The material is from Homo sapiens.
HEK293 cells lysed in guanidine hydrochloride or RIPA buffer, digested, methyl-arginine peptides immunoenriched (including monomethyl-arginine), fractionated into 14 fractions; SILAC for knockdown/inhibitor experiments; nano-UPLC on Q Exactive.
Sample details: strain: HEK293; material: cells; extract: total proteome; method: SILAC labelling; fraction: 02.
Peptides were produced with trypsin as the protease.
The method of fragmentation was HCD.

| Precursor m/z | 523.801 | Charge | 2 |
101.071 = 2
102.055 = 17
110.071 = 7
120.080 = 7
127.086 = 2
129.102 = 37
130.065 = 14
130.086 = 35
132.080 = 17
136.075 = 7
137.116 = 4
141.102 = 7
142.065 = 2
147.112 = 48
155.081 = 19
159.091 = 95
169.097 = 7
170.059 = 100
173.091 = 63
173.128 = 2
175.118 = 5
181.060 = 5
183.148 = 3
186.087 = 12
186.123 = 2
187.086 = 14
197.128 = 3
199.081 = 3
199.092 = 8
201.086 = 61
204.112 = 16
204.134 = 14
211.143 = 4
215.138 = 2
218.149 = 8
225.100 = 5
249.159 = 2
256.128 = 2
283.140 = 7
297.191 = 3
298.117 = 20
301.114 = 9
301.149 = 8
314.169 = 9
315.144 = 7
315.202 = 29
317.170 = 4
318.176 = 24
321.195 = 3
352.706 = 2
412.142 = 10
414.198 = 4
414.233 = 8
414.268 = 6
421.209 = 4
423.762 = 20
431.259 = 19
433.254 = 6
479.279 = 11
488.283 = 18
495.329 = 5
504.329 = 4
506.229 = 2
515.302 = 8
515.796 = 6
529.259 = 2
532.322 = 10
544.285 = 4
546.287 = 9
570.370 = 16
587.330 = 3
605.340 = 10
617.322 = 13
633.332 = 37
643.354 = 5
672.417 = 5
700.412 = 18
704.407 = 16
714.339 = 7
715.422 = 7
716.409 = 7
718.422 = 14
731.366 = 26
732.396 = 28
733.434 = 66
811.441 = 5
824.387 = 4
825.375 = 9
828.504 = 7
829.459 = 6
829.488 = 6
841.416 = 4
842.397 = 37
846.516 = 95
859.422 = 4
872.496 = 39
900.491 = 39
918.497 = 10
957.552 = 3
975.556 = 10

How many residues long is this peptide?
Number of residues: 9.

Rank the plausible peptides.
AELYRVPAK (prob. 0.99)

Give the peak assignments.
846.516: y7
733.434: y6
173.091: a2
201.086: b2
147.112: y1
872.496: a8
900.491: b8
129.102: y1-H2O
633.332: b5
130.086: y1-NH3
315.202: y3
732.396: b6
423.762: y7 2+
488.283: y8 2+
102.055: imm. E
704.407: a6
570.370: y5
479.279: y8-H2O 2+
605.340: a5
975.556: y8
532.322: int LYRV
314.169: b3
218.149: y2
136.075: imm. Y
169.097: int PA
141.102: int PA-CO
716.409: y6-NH3
433.254: int LYR
414.268: y4
829.459: b7
829.488: y7-NH3
811.441: b7-H2O
317.170: b5 2+
297.191: y3-H2O
957.552: y8-H2O
197.128: int VP
Apparently also in the isolation window: WQNADLNGK, charge 2, m/z 523.26; its peaks: y2 204.134, b2 315.144, y3 318.176, y4 431.259, y5 546.287, y6 617.322, y7 731.366, y8 859.422